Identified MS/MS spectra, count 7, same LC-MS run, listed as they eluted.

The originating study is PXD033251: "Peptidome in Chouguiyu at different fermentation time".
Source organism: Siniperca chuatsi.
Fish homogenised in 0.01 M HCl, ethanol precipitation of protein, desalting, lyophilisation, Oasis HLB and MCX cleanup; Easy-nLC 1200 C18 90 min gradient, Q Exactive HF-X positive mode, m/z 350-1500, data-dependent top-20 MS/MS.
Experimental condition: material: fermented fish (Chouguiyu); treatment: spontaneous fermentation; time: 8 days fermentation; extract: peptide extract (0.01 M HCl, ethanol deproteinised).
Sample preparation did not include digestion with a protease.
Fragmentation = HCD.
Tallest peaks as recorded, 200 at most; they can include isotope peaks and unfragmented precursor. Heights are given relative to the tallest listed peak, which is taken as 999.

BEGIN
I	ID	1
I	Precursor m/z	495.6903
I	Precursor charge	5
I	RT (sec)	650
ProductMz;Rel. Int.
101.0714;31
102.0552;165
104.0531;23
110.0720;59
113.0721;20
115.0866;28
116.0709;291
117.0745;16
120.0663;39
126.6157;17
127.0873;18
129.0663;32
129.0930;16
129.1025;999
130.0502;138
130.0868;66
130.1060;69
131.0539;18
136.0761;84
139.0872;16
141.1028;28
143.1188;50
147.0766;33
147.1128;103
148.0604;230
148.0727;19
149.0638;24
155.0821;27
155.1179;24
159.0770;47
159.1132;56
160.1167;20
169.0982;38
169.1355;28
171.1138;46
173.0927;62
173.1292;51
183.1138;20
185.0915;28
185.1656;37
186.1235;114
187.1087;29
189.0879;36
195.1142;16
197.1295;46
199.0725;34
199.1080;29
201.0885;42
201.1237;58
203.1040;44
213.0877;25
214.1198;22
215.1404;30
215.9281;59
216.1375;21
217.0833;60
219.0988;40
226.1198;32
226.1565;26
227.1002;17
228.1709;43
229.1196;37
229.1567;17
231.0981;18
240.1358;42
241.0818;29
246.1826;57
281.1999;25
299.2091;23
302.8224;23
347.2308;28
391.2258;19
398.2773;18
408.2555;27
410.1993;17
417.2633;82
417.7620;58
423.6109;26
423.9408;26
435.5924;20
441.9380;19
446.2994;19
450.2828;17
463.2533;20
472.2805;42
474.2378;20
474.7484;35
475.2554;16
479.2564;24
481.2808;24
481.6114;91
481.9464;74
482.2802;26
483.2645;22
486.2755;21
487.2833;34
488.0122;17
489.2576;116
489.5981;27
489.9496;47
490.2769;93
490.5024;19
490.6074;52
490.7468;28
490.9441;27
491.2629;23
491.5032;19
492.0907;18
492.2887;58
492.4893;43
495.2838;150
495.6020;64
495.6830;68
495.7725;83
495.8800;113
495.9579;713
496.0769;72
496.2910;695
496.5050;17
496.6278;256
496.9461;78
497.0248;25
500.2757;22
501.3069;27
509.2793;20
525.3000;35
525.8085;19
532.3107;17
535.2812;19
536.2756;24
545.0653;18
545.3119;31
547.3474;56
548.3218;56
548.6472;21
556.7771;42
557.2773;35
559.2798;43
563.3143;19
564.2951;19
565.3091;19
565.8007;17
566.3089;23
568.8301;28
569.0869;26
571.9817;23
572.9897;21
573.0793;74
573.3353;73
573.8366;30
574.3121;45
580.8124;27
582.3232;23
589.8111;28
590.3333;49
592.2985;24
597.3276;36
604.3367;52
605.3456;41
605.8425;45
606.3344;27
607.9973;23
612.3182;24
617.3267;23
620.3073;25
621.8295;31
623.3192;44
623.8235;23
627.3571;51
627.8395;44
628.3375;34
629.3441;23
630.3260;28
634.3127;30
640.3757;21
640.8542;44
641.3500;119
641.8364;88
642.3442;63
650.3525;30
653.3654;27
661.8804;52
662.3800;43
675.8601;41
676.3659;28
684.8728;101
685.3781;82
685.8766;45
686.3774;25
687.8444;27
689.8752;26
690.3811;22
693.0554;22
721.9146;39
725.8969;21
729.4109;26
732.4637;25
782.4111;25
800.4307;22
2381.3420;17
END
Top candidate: GKLVKKEGGKATVETDTGKTVTVK (prob. 90%)
Modified residues: none; Matched intensity: 22%; Measured neutral mass: 2473.415 Da; Residues the ladder does not order: G1-K2, K6-A11, T12-V13, T15-D16, G18-K19
Fragment matches: imm E (102.06), y1-H2O (129.10), y1-NH3 (130.09), y1-H2O M+1 (130.11), b3-H2O 2+ (141.10), y1 (147.11), b2-NH3 (169.10), b2 (186.12), y4-NH3 2+ (215.14), y2-H2O (228.17), y2-NH3 (229.16), y2 (246.18), b3-H2O (281.20), b3 (299.21), y3 (347.23), b4 (398.28), y8-H2O 2+ (408.26), y8 2+ (417.26), y8 2+ M+1 (417.76), y4 (446.30), precursor-H2O 5+ (492.09), precursor-NH3 5+ (492.29), precursor-NH3 5+ M+1 (492.49), y10 2+ (525.30), y5 (547.35), y11-H2O 2+ (580.81), y11 2+ (589.81), y19 3+ (650.35), y13 2+ (689.88), y13 2+ M+1 (690.38), y20 3+ (693.06), y7 (732.46)

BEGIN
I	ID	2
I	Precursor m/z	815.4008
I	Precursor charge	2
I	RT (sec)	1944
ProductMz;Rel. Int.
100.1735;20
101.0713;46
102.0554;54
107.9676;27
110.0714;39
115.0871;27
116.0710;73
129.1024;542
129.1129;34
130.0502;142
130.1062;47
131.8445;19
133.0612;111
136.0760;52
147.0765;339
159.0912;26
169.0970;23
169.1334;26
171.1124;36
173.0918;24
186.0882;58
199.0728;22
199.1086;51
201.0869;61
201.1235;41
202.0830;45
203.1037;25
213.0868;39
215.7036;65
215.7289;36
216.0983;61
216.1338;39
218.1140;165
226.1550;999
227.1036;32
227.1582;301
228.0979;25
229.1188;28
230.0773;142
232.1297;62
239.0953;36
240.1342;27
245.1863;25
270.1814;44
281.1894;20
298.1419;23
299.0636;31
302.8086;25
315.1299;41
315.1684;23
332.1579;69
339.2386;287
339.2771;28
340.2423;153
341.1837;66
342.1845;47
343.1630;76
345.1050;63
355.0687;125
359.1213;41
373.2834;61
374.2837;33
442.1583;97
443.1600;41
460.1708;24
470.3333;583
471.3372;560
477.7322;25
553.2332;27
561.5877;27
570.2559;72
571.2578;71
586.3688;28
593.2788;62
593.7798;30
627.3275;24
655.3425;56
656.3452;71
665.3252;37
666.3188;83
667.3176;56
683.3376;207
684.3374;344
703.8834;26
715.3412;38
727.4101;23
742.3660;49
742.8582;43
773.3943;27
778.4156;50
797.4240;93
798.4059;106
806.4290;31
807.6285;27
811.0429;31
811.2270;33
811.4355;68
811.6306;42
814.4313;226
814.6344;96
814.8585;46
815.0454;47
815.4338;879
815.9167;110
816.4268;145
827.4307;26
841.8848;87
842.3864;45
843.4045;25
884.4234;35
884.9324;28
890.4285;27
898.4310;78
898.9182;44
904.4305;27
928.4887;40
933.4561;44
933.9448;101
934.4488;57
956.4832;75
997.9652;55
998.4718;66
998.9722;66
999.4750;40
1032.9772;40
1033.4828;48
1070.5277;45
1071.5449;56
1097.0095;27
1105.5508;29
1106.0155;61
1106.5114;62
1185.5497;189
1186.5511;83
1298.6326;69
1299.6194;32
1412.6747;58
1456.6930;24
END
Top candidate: NDETVRQLNDINAQ (prob. 99%)
Modified residues: none; Matched intensity: 20%; Measured neutral mass: 1628.787 Da; Residues the ladder does not order: N1-D2
Fragment matches: imm Q (101.07), imm E (102.06), imm R (129.11), y1-NH3 (130.05), y1 (147.08), y2-NH3 (201.09), a2 (202.08), y2 (218.11), b2 (230.08), y3-NH3 (315.13), y3 (332.16), LND internal (343.16), b3 (359.12), b4-H2O (442.16), b4-H2O M+1 (443.16), b4 (460.17), b10 2+ (593.28), b10 2+ M+1 (593.78), y11-H2O 2+ (627.33), b6 (715.34), b13 2+ (742.37), b7 (843.40), y8-NH3 (898.43), a8 (928.49), b8 (956.48), b9 (1070.53), y9 (1071.54), b10 (1185.55), b10 M+1 (1186.55), b11 (1298.63), b12 (1412.67)

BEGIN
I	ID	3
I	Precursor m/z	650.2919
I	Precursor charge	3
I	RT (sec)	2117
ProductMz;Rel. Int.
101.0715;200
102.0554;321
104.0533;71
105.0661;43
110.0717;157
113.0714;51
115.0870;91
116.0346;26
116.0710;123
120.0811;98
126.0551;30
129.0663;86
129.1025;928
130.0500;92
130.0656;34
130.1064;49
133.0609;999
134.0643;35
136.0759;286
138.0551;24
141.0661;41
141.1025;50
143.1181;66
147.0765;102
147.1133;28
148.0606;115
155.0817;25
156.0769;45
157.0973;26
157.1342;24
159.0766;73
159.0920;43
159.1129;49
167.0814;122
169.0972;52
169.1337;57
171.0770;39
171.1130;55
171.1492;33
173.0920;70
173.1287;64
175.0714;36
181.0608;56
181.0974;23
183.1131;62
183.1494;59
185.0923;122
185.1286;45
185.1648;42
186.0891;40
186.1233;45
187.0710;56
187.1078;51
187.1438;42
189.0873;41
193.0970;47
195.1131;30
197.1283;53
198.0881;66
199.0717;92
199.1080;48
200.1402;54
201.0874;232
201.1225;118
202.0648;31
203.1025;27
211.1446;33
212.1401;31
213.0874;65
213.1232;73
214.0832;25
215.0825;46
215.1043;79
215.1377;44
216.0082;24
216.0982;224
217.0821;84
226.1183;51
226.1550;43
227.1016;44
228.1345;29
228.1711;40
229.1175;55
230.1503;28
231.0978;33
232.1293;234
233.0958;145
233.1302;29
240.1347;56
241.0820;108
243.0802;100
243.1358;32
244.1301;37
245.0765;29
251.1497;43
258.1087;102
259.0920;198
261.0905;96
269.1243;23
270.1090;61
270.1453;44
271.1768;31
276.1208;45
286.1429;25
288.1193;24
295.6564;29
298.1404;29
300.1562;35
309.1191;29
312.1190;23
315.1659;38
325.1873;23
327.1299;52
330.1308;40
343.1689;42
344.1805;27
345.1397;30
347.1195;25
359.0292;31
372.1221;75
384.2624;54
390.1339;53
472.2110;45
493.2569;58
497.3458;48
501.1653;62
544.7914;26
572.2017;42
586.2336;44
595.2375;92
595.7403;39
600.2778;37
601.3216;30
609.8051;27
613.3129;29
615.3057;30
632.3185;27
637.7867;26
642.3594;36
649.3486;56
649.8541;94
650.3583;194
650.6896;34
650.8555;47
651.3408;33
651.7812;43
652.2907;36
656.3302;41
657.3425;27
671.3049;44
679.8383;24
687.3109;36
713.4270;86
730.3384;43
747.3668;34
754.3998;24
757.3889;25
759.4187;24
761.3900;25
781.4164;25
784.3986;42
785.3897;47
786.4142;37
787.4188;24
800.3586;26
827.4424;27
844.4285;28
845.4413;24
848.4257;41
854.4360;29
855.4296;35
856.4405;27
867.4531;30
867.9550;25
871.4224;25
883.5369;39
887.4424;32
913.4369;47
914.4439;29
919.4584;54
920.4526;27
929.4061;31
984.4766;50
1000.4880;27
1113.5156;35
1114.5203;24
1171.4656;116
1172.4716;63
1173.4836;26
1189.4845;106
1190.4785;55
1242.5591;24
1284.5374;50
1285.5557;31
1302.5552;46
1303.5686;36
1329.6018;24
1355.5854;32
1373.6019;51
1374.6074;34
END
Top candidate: EMEEAQERADIAESQVN (prob. 90%)
Modified residues: none; Matched intensity: 28%; Measured neutral mass: 1947.854 Da; Residues the ladder does not order: E1-M2, E4-D10, E13-Q15
Fragment matches: imm Q (101.07), a1 (102.06), imm M (104.05), y1-NH3 (116.03), y1 (133.06), y1 M+1 (134.06), y2-NH3 (215.10), y2 (232.13), a2 (233.10), y2 M+1 (233.13), b2-H2O (243.08), b2 (261.09), AES-H2O internal (270.11), AES internal (288.12), ADI internal (300.16), EEA-H2O internal (312.12), SQV internal (315.17), ESQ-H2O internal (327.13), EEA internal (330.13), ESQ internal (345.14), b3-H2O (372.12), b3 (390.13), b4-H2O (501.17), b5-H2O (572.20), b10-H2O 2+ (586.23), b10 2+ (595.24), b10 2+ M+1 (595.74), b12 2+ (687.31), b10-H2O (1171.47), b10-H2O M+1 (1172.47), b10-H2O M+2 (1173.48), b10 (1189.48), b10 M+1 (1190.48), b11 (1302.56), b11 M+1 (1303.57), b12-H2O (1355.59), b12 (1373.60), b12 M+1 (1374.61)

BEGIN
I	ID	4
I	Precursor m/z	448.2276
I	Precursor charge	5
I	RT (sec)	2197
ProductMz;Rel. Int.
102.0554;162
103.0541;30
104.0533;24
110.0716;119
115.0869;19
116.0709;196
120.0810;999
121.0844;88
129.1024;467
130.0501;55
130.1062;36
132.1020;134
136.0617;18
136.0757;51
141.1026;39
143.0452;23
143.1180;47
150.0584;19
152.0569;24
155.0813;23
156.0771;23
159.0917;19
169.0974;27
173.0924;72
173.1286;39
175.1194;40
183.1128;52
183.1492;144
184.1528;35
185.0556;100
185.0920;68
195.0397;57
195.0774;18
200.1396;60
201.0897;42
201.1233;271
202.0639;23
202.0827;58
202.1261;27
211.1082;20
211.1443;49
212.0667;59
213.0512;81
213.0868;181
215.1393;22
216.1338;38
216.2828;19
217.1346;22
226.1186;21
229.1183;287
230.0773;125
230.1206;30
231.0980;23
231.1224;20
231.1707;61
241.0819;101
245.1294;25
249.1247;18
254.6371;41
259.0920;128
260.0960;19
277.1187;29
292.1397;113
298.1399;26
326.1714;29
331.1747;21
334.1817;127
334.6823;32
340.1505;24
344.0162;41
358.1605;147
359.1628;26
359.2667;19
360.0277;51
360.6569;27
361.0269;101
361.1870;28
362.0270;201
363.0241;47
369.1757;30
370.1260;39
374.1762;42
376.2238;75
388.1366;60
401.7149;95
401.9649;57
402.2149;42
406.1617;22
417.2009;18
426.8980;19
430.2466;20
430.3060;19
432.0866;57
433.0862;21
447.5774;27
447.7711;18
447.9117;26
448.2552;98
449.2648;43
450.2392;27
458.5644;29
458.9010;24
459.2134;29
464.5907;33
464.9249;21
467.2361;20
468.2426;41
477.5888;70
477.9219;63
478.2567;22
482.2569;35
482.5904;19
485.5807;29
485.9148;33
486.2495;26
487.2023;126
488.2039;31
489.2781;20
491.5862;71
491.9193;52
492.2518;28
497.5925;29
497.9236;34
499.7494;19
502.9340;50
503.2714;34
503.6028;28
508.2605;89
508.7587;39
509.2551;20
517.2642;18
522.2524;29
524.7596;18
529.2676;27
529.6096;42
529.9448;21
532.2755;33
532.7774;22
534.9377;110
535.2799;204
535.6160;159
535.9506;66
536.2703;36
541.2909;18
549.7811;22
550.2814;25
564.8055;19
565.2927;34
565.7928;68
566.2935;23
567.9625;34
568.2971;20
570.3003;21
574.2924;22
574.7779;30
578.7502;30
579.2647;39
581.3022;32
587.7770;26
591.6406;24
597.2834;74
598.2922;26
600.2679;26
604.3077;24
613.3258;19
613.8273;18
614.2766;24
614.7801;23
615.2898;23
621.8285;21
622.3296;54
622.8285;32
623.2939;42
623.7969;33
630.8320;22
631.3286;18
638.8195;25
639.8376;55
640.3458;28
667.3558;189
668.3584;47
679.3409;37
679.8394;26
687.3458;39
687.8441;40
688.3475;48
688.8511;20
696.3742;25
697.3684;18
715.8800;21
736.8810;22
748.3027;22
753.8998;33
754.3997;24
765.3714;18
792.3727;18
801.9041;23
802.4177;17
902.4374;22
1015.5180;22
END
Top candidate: VEEEFPDLSKHNNHMAKVL (prob. 99%)
Modified residues: none; Matched intensity: 34%; Measured neutral mass: 2236.102 Da; Residues the ladder does not order: V1-E2, S9-K10, H11-M15
Fragment matches: imm E (102.06), imm M (104.05), imm H (110.07), imm F (120.08), imm F M+1 (121.08), y1 (132.10), a2 (201.12), a2 M+1 (202.13), b2-H2O (211.11), b2 (229.12), b2 M+1 (230.12), y2 (231.17), PDL internal (326.17), b3-H2O (340.15), b3 (358.16), b3 M+1 (359.16), y3 (359.27), EEE-H2O internal (370.13), EEE internal (388.14), EEF internal (406.16), y11 3+ (426.90), MAKV internal (430.25), y4 (430.31), y12 3+ (464.59), y12 3+ M+1 (464.92), SKHN internal (467.24), b4 (487.20), b4 M+1 (488.20), y13 3+ (502.93), y13 3+ M+1 (503.27), y13 3+ M+2 (503.60), y9 2+ (532.28), y9 2+ M+1 (532.78), y14 3+ (535.28), y14 3+ M+1 (535.62), y14 3+ M+2 (535.95), b10-NH3 2+ (579.26), b10 2+ (587.78), y11-H2O 2+ (630.83), y11-H2O 2+ M+1 (631.33), y11 2+ (639.84), y12 2+ (696.37), y13 2+ (753.90), y13 2+ M+1 (754.40), y14 2+ (802.42)

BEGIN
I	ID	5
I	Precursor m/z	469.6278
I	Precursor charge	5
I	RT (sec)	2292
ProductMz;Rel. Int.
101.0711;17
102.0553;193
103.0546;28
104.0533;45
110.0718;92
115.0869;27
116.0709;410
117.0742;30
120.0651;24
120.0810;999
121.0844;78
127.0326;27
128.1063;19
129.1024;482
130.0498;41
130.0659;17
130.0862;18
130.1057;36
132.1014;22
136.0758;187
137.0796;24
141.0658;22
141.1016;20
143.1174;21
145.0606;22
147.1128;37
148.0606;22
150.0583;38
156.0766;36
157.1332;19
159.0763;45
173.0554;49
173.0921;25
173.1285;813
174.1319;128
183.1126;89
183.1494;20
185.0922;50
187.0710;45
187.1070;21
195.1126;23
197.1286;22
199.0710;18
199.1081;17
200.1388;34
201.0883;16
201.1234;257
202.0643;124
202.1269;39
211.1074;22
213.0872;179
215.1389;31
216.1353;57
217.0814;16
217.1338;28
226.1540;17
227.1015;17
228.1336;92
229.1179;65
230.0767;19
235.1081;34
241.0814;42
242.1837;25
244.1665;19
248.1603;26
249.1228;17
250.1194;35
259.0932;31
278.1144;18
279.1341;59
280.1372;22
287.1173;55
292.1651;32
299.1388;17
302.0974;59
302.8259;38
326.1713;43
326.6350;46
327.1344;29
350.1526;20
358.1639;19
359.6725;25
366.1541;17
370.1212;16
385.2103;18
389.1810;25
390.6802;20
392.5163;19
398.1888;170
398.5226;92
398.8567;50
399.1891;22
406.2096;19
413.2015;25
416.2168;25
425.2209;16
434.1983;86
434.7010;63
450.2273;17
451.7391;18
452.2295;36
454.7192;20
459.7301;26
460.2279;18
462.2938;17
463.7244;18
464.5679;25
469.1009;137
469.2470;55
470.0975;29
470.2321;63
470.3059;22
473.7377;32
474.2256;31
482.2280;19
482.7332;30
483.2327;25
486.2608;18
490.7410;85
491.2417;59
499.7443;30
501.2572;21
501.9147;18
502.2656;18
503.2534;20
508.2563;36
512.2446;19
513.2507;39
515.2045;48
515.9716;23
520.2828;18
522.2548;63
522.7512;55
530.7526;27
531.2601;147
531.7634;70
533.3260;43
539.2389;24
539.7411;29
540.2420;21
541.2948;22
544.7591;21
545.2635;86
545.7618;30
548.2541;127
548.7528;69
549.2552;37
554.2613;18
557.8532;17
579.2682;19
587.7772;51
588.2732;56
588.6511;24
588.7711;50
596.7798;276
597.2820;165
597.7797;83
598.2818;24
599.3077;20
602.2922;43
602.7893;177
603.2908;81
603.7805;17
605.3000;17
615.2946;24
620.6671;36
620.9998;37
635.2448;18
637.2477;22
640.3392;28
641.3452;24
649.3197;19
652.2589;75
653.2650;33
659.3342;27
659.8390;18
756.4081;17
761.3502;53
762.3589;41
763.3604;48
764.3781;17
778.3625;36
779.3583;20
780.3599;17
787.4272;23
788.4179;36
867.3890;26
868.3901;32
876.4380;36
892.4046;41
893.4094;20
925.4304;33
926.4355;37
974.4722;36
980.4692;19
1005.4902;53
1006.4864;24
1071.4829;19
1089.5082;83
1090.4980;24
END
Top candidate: LNYKVEEEFPDLSKHNNHM (prob. 99%)
Modified residues: none; Matched intensity: 37%; Measured neutral mass: 2343.103 Da; Residues the ladder does not order: L1-N2, Y3-E7
Fragment matches: imm E (102.06), imm M (104.05), imm H (110.07), imm F (120.08), imm F M+1 (121.08), imm Y (136.08), imm Y M+1 (137.08), y1 (150.06), a2 (200.14), b2-NH3 (211.11), b2 (228.13), y2 (287.12), PDL internal (326.17), y5 2+ (326.64), y5 2+ M+1 (327.13), VEE internal (358.16), HNN internal (366.15), y6 2+ (390.68), y10 3+ (398.19), y10 3+ M+1 (398.52), y10 3+ M+2 (398.86), y10 3+ M+3 (399.19), NYK internal (406.21), PDLS internal (413.20), y7 2+ (434.20), y7 2+ M+1 (434.70), y8-NH3 2+ (482.23), y8 2+ (490.74), y8 2+ M+1 (491.24), b8 2+ (503.25), y4 (515.20), y9-NH3 2+ (539.74), y9-NH3 2+ M+1 (540.24), PDLSK internal (541.29), y9 2+ (548.25), y9 2+ M+1 (548.75), y9 2+ M+2 (549.26), y10-H2O 2+ (587.78), y10-H2O 2+ M+1 (588.27), y10-H2O 2+ M+2 (588.77), y10 2+ (596.78), y10 2+ M+1 (597.28), y10 2+ M+2 (597.78), y10 2+ M+3 (598.28), y5 (652.26), y5 M+1 (653.27), y7 (867.39), b7 (876.44), y8 (980.47), b8 (1005.49), b8 M+1 (1006.49), b18-NH3 2+ (1089.51)

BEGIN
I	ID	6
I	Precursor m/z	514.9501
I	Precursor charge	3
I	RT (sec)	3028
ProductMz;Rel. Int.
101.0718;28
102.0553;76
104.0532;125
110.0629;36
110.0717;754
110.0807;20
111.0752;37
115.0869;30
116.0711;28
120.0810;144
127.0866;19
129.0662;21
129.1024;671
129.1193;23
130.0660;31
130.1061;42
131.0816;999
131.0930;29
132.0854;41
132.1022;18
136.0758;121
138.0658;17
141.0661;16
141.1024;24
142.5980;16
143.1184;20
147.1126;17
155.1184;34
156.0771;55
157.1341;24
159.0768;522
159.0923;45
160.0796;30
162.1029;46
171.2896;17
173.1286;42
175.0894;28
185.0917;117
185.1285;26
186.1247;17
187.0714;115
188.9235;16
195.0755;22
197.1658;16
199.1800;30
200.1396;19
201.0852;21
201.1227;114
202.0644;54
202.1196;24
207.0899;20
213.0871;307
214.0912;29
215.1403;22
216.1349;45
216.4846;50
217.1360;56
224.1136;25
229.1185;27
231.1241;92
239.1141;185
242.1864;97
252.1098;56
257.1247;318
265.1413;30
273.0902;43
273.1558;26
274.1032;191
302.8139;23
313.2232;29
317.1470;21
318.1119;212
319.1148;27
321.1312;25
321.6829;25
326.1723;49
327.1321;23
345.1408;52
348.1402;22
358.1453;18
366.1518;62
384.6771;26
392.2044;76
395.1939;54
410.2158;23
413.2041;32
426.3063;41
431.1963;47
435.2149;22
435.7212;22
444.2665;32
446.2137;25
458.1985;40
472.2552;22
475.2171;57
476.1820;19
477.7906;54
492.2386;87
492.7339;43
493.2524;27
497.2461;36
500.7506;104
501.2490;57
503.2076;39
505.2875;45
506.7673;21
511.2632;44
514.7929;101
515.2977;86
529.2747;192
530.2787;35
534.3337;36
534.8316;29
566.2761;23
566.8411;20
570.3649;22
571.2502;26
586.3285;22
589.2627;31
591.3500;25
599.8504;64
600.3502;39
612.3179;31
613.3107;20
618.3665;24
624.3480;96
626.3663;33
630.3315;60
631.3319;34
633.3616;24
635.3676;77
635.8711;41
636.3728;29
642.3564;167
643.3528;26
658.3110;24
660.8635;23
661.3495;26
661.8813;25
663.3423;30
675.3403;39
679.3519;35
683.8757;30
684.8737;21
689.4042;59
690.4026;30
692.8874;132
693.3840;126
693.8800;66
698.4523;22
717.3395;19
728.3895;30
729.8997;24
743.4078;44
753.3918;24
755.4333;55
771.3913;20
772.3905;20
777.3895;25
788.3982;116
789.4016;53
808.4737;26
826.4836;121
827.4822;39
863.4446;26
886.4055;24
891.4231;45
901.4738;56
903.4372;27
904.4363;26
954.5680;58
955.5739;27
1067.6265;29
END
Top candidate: SADAMLKALLGSKHT (prob. 99%)
Modified residues: none; Matched intensity: 55%; Measured neutral mass: 1541.828 Da; Residues the ladder does not order: S1-A2, S12-K13, H14-T15
Fragment matches: y1-H2O (102.06), imm M (104.05), imm H (110.07), imm H M+1 (111.08), y2 2+ (129.07), a2 (131.08), a2 M+1 (132.09), b2-H2O (141.07), AL-CO internal (157.13), b2 (159.08), b2 M+1 (160.08), AL internal (185.13), AD internal (187.07), KA internal (200.14), SK internal (216.13), y2-H2O (239.11), LK internal (242.19), y2 (257.12), y5 2+ (265.14), GSK internal (273.16), b3 (274.10), LKA internal (313.22), a4 (317.15), DAM internal (318.11), DAM internal M+1 (319.11), y6 2+ (321.68), b4-H2O (327.13), b4 (345.14), GSKH internal (410.22), LKAL internal (426.31), DAML internal (431.20), AMLK internal (444.27), y4 (472.26), b5 (476.18), y9 2+ (477.79), y5-H2O (511.26), y5 (529.27), y5 M+1 (530.28), y10 2+ (534.33), y10 2+ M+1 (534.83), b6-H2O (571.25), b6 (589.26), y11-NH3 2+ (591.35), y11 2+ (599.85), y11 2+ M+1 (600.35), y6-H2O (624.35), y12-H2O 2+ (626.37), y12 2+ (635.37), y12 2+ M+1 (635.87), y12 2+ M+2 (636.37), y6 (642.36), y13-H2O 2+ (683.88), y13 2+ (692.89), y13 2+ M+1 (693.38), y13 2+ M+2 (693.88), y7 (755.43), b8 (788.40), b8 M+1 (789.40), y8-H2O (808.47), y8 (826.48), y8 M+1 (827.48), b9 (901.47), y9 (954.57), y9 M+1 (955.57)

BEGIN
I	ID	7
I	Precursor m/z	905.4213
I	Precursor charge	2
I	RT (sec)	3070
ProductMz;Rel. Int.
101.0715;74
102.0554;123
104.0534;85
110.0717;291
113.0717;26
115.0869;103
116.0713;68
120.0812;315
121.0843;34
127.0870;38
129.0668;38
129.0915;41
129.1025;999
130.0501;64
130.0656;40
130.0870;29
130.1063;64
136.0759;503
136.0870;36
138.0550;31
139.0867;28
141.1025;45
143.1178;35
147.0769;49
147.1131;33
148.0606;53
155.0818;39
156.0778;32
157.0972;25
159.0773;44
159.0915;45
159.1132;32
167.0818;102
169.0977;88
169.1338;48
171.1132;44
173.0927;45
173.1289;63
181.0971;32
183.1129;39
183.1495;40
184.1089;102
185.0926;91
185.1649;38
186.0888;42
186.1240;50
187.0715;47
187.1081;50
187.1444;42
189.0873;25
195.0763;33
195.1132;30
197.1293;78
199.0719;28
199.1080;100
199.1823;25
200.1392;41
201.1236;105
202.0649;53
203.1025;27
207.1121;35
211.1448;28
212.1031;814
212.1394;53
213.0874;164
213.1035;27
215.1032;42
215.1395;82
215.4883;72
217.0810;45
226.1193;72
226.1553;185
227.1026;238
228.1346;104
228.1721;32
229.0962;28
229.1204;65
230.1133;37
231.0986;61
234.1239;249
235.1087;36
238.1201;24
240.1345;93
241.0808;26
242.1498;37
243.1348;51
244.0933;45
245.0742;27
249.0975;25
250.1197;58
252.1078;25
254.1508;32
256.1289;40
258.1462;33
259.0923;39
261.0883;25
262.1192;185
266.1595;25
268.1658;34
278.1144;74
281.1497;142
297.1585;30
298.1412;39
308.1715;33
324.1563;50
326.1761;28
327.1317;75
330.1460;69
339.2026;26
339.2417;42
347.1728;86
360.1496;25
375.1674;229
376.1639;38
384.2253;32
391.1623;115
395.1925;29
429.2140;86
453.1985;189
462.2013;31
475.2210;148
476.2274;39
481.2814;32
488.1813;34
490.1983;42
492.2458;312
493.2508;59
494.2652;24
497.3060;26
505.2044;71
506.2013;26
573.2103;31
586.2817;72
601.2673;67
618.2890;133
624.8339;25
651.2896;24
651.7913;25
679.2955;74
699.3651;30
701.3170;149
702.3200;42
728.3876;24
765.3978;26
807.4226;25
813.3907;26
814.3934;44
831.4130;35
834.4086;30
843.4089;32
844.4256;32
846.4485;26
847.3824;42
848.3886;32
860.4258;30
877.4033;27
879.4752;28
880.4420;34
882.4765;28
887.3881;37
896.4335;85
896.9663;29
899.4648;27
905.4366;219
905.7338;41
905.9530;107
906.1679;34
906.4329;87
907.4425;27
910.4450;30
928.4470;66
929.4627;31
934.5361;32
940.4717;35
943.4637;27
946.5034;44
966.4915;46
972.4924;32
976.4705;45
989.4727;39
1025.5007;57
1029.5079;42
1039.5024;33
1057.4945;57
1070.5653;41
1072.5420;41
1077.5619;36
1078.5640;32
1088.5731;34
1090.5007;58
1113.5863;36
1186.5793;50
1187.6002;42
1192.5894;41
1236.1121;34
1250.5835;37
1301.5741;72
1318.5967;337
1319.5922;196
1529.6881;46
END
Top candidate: NFENLKGGDDLDPNYV (prob. 90%)
Modified residues: none; Matched intensity: 26%; Measured neutral mass: 1808.828 Da; Residues the ladder does not order: N1-F2, K6-G8, D9-D12, Y15-V16
Fragment matches: imm E (102.06), imm F (120.08), imm F M+1 (121.08), imm Y (136.08), a2 (234.12), b2 (262.12), y2 (281.15), DPN internal (327.13), PNY internal (375.17), b3 (391.16), y3 (395.19), y4-NH3 (475.22), y4-NH3 M+1 (476.23), b4-NH3 (488.18), y4 (492.25), y4 M+1 (493.25), b4 (505.20), b5-NH3 (601.27), b5 (618.29), b12-NH3 2+ (651.29), b12-NH3 2+ M+1 (651.79), b8-NH3 (843.41), b8 (860.43), b12-NH3 (1301.57), b12 (1318.60), b12 M+1 (1319.59), b14 (1529.69)